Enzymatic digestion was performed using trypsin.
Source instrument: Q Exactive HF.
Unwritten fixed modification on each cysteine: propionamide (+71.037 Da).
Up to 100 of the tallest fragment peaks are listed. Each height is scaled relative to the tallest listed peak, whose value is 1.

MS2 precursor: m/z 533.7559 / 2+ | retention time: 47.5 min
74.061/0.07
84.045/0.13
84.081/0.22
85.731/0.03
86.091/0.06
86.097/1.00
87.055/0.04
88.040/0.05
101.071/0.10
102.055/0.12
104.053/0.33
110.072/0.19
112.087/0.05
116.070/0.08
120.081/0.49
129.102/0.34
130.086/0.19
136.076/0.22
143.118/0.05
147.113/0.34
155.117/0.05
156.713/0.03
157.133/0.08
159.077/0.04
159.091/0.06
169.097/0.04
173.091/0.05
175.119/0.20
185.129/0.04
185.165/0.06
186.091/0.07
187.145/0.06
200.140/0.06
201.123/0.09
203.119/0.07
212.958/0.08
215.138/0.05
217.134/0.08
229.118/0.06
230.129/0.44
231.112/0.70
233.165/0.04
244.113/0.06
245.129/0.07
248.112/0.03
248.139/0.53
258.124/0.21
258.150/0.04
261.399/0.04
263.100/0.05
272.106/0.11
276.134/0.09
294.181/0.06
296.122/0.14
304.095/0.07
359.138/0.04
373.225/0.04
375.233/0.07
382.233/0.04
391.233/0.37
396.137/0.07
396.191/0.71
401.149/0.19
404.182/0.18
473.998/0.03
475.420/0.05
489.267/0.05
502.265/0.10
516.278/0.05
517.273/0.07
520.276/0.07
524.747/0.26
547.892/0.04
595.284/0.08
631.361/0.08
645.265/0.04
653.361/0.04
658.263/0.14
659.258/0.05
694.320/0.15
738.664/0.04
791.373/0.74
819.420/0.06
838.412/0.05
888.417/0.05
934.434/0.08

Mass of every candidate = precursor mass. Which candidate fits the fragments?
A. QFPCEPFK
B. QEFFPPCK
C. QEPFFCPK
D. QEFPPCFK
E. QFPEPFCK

Answer: A (QFPCEPFK). Matched ions (b and y): 8 for A, 1 for B, 1 for C, 2 for D and 5 for E.

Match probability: 99%
Annotated peaks: 84.045 [immonium E-H2O], 84.081 [immonium K-NH3], 101.071 [a1], 102.055 [immonium E], 120.081 [immonium F], 129.102 [y1-H2O], 130.086 [y1-NH3], 147.113 [y1], 248.139 [a2], 258.124 [b2-H2O], 276.134 [b2], 294.181 [y2], 373.225 [y3-H2O], 391.233 [y3], 396.191 [y6(2+)], 401.149 [internal-PCE], 502.265 [y4-H2O], 520.276 [y4], 524.747 [p-H2O(2+)], 645.265 [internal-PCEPF], 658.263 [b5-H2O], 694.320 [y5], 791.373 [y6]